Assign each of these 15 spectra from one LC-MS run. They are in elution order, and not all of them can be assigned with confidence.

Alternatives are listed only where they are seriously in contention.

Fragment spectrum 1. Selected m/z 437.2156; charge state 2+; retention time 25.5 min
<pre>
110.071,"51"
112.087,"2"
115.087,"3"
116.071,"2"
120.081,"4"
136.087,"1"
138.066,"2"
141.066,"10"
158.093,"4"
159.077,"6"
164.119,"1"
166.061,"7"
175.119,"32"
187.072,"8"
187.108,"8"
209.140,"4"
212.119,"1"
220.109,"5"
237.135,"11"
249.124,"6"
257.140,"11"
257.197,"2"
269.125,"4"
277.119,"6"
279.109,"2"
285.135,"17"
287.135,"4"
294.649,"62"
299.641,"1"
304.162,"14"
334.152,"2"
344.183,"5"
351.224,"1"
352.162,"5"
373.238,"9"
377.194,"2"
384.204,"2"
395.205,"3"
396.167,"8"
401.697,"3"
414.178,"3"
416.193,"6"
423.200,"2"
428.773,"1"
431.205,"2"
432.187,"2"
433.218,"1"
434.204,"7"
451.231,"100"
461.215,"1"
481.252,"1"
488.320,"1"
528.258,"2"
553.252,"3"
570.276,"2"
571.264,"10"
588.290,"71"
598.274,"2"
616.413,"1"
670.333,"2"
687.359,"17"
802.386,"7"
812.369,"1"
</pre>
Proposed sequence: no peptide assigned

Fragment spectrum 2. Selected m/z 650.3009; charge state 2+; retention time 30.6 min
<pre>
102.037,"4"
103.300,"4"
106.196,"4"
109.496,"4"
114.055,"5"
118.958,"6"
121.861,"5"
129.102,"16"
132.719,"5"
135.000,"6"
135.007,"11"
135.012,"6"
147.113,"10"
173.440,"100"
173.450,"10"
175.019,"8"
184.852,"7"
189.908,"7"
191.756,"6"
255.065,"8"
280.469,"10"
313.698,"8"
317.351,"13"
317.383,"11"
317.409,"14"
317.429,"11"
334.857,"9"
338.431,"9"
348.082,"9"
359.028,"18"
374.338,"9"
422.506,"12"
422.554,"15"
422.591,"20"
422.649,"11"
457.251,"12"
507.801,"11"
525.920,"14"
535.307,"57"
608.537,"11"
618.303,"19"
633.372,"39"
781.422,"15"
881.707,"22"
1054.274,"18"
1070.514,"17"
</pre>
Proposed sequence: none found

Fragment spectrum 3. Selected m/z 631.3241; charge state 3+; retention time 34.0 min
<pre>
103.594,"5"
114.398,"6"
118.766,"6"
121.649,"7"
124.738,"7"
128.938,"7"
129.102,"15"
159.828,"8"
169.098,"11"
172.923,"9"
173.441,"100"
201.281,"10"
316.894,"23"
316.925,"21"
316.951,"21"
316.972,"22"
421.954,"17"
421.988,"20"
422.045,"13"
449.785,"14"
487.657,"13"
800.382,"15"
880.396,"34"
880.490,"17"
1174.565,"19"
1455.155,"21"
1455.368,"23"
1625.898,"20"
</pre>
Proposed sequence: unassigned

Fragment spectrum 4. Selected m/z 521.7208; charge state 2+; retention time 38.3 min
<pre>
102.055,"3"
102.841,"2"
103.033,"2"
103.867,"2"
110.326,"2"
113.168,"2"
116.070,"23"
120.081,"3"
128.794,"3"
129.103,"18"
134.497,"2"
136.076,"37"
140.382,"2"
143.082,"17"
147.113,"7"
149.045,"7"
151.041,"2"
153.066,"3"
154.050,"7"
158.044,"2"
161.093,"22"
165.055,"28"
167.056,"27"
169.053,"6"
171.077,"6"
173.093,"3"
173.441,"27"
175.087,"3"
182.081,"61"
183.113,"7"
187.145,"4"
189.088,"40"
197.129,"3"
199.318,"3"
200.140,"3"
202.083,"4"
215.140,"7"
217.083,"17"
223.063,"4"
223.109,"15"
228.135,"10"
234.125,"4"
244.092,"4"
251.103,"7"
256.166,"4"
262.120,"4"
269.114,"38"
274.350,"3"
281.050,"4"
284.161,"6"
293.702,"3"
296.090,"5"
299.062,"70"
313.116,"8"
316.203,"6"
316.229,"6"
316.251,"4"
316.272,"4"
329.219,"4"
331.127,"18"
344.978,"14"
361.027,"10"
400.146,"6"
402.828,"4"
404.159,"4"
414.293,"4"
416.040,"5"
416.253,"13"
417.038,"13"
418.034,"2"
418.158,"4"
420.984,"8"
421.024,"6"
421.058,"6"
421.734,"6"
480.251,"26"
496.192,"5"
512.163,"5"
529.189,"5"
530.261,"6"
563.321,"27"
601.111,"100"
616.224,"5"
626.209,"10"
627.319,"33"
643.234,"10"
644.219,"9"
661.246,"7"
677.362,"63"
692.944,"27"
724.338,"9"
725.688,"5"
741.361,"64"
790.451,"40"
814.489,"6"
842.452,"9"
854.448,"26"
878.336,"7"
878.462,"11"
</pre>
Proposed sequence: SENSENISY
Chance of being right: 0.98
Explained peaks:
  182.08 y1
  189.09 a2
  269.11 y2
  136.08 immonium Y
  331.13 b3
  217.08 b2
  643.23 b6-H2O
  644.22 b6-NH3
  313.12 b3-H2O
  661.25 b6
  251.10 y2-H2O
  400.15 b4-H2O
  529.19 b5-H2O
  418.16 b4
  102.06 immonium E

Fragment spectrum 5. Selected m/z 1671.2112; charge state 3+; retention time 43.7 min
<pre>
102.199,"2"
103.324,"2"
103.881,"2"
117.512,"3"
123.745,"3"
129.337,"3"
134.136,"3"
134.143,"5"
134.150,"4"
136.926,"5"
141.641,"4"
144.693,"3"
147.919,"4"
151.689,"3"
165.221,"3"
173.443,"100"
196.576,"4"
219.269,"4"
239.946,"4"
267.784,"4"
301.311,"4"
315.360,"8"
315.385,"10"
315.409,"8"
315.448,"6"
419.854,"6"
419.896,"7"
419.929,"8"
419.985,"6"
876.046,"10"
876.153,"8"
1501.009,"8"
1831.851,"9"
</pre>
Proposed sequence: not identified

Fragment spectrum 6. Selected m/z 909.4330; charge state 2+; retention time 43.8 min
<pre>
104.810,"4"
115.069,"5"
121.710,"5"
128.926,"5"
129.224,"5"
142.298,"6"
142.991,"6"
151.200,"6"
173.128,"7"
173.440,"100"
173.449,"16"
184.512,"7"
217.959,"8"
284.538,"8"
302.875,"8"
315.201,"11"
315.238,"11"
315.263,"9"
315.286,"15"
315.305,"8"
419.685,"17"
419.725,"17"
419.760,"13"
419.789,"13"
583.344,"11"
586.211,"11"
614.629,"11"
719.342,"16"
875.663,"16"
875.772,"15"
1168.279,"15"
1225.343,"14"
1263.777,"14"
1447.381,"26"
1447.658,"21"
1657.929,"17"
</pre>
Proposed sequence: unassigned

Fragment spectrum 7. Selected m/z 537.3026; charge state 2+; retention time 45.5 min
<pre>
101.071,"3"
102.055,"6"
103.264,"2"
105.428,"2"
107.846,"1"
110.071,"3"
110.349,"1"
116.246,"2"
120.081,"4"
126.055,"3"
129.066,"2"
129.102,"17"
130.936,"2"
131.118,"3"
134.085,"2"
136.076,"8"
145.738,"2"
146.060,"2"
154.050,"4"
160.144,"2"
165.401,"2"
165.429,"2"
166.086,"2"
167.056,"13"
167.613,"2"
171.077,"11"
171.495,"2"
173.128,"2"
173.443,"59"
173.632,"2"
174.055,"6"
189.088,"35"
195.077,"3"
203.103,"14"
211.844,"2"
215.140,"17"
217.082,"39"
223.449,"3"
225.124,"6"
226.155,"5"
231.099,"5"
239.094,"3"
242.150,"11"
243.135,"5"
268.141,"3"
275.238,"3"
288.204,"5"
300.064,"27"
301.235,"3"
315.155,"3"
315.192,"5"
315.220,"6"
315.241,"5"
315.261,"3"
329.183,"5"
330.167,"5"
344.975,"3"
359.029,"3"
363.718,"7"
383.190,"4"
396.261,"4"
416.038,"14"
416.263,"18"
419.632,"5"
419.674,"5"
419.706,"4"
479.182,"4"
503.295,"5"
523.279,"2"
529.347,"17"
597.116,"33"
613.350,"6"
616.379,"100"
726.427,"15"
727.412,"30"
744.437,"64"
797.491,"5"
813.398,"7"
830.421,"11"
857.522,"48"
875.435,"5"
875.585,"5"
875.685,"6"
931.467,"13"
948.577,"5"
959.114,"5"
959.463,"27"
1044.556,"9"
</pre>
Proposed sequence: SELQSIQRL
Chance of being right: 0.98
Explained peaks:
  616.38 y5
  744.44 y6
  857.52 y7
  217.08 b2
  189.09 a2
  727.41 y6-NH3
  416.26 y3
  529.35 y4
  215.14 internal EL-CO
  726.43 y6-H2O
  242.15 internal LQ
  363.72 y6-H2O++
  225.12 internal EL-H2O
  102.06 immonium E
  243.14 internal EL
  329.18 internal LQS
  288.20 y2
  330.17 b3
  101.07 immonium Q

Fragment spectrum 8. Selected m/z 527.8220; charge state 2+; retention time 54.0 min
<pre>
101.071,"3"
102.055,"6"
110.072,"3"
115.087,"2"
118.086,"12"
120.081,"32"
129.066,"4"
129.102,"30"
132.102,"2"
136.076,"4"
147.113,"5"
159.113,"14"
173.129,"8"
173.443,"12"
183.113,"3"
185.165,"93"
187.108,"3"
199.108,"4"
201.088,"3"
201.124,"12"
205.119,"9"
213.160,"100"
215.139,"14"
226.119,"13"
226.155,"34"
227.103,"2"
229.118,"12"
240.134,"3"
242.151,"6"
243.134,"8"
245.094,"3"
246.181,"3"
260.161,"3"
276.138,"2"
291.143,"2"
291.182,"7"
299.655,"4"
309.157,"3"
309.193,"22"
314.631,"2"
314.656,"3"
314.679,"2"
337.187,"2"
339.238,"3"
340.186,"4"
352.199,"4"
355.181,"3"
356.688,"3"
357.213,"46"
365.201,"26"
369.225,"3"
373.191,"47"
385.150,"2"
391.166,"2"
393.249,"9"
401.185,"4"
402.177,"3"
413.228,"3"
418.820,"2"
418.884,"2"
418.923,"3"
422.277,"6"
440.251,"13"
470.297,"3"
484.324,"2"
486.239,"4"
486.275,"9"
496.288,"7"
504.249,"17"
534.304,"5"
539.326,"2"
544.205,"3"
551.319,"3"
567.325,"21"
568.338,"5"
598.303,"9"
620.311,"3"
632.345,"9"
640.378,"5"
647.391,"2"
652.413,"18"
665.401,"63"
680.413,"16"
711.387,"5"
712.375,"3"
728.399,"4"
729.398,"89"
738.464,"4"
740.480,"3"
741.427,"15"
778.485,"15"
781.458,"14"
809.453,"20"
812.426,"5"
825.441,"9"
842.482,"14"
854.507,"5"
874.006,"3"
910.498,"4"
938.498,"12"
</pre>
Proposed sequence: VLIPKM[Oxidation]PQL
Chance of being right: 0.99
Explained peaks:
  213.16 b2
  185.17 a2
  729.40 y6
  665.40 y6-CH4SO
  373.19 internal PKM[Oxidation]
  357.21 y3
  365.20 y6++
  504.25 y4
  680.41 b6-H2O
  778.49 y7-CH4SO
  842.48 y7
  440.25 y4-CH4SO
  598.30 internal PKM[Oxidation]PQ
  632.35 y5
  486.28 internal IPKM[Oxidation]
  243.13 y2-NH3
  242.15 y2-H2O
  486.24 y4-H2O
  340.19 y3-NH3
  356.69 y6-NH3++
  101.07 immonium Q
  413.23 y7-NH3++
  339.24 internal IPK
  712.38 y6-NH3
  260.16 y2
  132.10 y1

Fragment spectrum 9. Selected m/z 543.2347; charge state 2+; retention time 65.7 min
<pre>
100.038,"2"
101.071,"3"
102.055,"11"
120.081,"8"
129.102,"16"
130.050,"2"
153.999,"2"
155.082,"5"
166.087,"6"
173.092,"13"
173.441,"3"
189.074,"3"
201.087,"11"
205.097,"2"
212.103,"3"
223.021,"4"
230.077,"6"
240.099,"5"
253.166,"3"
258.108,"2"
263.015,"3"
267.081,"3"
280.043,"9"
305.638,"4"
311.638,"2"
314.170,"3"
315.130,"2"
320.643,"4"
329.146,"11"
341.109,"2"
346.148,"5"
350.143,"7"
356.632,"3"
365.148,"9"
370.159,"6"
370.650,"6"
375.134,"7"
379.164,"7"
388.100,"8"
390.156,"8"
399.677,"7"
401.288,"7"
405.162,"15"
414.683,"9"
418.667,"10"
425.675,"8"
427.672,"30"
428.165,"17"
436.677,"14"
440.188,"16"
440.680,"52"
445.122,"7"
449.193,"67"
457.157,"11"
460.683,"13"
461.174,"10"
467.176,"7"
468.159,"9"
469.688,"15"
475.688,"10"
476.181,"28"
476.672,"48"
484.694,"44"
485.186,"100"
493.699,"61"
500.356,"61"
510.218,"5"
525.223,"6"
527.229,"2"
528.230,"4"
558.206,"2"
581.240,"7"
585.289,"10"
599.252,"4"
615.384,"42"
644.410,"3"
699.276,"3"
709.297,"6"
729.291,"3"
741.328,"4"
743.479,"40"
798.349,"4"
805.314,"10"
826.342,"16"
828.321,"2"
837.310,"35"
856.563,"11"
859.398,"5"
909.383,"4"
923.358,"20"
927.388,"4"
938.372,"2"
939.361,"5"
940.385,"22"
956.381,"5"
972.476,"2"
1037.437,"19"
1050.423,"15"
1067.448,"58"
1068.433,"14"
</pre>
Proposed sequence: none found

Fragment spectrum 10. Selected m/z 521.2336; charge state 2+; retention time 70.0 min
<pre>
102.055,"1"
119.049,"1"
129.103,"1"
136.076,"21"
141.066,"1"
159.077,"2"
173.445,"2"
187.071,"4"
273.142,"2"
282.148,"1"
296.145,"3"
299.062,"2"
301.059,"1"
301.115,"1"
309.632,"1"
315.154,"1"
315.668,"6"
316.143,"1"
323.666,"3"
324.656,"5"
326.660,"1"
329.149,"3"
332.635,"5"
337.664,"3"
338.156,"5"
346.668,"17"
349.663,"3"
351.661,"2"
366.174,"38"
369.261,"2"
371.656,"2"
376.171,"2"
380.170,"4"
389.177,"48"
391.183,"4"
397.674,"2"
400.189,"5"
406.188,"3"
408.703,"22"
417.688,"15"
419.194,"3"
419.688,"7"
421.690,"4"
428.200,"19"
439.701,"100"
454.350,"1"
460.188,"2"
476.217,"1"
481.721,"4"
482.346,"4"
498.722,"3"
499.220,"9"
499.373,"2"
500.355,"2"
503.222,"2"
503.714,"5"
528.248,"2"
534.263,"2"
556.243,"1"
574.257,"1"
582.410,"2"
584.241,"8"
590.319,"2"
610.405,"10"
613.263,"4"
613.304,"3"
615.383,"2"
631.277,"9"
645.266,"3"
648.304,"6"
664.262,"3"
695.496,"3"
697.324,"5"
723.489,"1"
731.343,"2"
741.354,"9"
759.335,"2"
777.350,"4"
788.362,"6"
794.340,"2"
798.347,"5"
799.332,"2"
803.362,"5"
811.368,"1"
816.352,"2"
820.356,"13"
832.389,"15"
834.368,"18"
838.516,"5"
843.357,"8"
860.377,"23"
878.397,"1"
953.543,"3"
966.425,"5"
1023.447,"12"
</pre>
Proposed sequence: unidentified

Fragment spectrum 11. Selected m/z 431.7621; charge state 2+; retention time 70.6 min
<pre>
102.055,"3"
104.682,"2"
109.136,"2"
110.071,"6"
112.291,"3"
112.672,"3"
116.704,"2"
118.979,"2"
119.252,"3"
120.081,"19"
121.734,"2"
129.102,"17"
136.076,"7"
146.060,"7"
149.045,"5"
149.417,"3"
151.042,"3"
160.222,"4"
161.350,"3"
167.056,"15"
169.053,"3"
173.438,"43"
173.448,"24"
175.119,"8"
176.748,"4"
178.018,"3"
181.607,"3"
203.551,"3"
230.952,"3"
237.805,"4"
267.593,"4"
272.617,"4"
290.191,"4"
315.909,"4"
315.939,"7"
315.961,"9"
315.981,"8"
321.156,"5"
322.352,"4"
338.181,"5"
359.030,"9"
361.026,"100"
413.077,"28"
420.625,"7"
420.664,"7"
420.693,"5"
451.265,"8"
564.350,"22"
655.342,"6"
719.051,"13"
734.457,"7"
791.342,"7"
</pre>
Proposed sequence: unknown

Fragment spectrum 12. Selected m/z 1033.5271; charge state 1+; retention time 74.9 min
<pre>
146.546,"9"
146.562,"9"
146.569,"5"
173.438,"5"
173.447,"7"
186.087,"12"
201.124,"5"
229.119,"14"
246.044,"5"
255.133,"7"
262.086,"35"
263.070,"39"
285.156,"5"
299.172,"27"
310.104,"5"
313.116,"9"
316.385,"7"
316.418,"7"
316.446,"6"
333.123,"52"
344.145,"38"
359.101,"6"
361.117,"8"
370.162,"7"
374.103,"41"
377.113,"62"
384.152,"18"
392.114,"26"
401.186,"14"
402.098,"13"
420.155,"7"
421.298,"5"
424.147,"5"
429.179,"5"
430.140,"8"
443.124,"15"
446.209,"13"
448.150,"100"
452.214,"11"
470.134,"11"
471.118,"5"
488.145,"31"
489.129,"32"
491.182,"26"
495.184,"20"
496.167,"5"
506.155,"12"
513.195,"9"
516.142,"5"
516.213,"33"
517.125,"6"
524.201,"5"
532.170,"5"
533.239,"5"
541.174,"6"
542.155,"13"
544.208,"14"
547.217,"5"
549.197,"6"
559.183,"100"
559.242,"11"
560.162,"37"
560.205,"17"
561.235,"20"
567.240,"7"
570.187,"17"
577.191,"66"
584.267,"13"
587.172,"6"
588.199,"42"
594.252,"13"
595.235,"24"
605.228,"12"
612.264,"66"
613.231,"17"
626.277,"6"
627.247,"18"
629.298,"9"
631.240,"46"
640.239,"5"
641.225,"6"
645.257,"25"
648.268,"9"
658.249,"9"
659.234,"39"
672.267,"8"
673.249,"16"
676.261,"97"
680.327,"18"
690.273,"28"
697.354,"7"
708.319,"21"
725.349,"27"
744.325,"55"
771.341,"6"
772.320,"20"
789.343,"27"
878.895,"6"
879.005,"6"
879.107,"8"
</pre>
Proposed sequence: VEDM[Oxidation]NALLI
Chance of being right: 0.95
Explained peaks:
  676.26 b6
  612.26 b6-CH4SO
  588.20 b5-NH3
  659.23 b6-NH3
  344.15 b3
  725.35 b7-CH4SO
  789.34 b7
  491.18 b4
  772.32 b7-NH3
  229.12 b2
  605.23 b5
  648.27 a6
  658.25 b6-H2O
  771.34 b7-H2O
  201.12 a2

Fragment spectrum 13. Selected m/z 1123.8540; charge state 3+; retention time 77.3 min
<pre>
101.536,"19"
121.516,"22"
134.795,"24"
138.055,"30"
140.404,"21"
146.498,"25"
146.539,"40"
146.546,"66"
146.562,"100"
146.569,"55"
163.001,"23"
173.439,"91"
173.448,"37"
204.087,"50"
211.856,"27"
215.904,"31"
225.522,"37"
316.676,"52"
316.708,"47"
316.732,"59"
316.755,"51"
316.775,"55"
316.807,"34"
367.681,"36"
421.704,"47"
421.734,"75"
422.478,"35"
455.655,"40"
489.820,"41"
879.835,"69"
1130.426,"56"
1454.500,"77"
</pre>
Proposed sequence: unknown

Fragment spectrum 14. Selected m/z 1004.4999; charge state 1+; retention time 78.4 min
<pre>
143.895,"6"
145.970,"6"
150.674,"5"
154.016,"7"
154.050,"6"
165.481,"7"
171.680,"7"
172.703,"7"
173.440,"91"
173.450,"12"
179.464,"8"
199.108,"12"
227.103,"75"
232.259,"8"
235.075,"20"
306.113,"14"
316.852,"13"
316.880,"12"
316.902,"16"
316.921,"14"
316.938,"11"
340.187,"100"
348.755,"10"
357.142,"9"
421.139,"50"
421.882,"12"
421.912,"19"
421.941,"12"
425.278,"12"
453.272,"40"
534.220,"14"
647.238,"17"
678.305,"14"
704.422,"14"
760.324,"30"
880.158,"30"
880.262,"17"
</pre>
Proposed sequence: SM[Oxidation]ADPELLL
Chance of being right: 0.90
Explained peaks:
  421.14 b4
  760.32 b7
  235.08 b2
  647.24 b6
  306.11 b3
  357.14 b4-CH4SO

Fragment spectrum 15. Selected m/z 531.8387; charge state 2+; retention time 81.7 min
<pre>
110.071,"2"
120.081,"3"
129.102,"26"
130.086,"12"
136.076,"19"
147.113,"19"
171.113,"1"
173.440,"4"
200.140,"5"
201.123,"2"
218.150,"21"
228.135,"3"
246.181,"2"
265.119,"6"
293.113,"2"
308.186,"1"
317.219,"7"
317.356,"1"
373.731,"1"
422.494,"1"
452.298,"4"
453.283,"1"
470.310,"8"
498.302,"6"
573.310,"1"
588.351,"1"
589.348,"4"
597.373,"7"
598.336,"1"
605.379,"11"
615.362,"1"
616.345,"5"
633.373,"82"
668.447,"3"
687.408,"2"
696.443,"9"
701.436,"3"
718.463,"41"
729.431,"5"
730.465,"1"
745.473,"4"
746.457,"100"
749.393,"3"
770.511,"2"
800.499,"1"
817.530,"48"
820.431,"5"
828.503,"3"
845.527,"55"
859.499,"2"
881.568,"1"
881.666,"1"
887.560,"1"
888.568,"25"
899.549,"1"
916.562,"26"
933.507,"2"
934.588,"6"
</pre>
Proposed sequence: KATGKLFAVK
Chance of being right: 0.70
Alternative assignments: KATGKFLAVK, 0.10; none of these, 0.20
These differ by one swap of neighbours.
Explained peaks (first sequence):
  746.46 b7
  845.53 y8-H2O
  718.46 a7
  916.56 b9
  129.10 y1-H2O
  888.57 a9
  147.11 y1
  130.09 y1-NH3
  317.22 y3
  200.14 b2
  729.43 b7-NH3
  120.08 immonium F
  246.18 y2
  373.73 b7++

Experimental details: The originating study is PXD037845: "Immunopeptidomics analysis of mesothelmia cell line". Species of origin: Homo sapiens. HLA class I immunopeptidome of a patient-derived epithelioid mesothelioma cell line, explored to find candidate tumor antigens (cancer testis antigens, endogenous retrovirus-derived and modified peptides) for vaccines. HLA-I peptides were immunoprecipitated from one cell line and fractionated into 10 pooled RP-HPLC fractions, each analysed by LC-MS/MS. The workflow contained no protease digestion step. Spectra were acquired on Orbitrap Fusion.